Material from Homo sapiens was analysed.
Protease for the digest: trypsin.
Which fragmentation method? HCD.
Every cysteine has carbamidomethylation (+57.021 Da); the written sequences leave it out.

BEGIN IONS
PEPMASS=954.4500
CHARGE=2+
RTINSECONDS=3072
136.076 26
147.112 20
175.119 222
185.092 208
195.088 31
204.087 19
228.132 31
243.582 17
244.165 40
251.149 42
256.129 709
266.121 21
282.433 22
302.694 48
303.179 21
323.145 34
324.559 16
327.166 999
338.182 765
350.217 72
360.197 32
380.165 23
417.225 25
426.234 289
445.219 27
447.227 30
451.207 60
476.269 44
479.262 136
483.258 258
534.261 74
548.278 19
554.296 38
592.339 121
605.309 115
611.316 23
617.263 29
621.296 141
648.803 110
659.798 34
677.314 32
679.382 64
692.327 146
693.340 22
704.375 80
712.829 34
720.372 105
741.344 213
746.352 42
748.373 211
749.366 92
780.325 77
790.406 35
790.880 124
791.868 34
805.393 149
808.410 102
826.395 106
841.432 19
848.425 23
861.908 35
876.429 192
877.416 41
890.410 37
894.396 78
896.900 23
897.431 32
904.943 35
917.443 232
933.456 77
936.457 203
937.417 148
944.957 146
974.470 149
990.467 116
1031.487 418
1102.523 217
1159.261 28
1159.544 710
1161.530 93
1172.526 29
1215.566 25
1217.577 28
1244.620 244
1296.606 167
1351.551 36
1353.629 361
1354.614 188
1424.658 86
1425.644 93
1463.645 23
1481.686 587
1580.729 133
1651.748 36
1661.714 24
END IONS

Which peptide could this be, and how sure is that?
[Carbamyl]-AAAAVGAGHGAGGPGAASSSGGAR
Probability correct: 0.99
Other candidates: none in contention

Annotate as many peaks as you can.
| m/z | ion |
|---|---|
| 175.12 | y1 |
| 303.18 | y3 |
| 360.20 | y4 |
| 447.23 | y5 |
| 534.26 | y6 |
| 621.30 | y7 |
| 692.33 | y8 |
| 917.44 | y11 |
| 974.47 | y12 |
| 1031.49 | y13 |
| 1102.52 | y14 |
| 1159.54 | y15 |
| 1296.61 | y16 |
| 648.80 | y16++ |
| 1353.63 | y17 |
| 677.31 | y17++ |
| 1424.66 | y18 |
| 712.83 | y18++ |
| 1481.69 | y19 |
| 741.34 | y19++ |
| 1580.73 | y20 |
| 790.88 | y20++ |
| 826.40 | y21++ |
| 861.91 | y22++ |
| 897.43 | y23++ |
| 749.37 | b9 |
| 877.42 | b11 |
| 746.35 | y9-NH3 |
| 1463.65 | y19-H2O |
| 228.13 | internal-AVG |
| 323.15 | internal-GAGH |

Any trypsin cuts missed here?
No site was missed.

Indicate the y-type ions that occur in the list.
y1, y3, y4, y5, y6, y7, y8, y11, y12, y13, y14, y15, y16, y17, y18, y19, y20, y21, y22 and y23.

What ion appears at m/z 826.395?
Assignment for m/z 826.395: y21++, i.e. the last 21 residues (AVGAGHGAGGPGAASSSGGAR), charge 2+.

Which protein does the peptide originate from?
Solute carrier family 35 member E1 (SLC35E1, Q96K37), residues 2 to 25.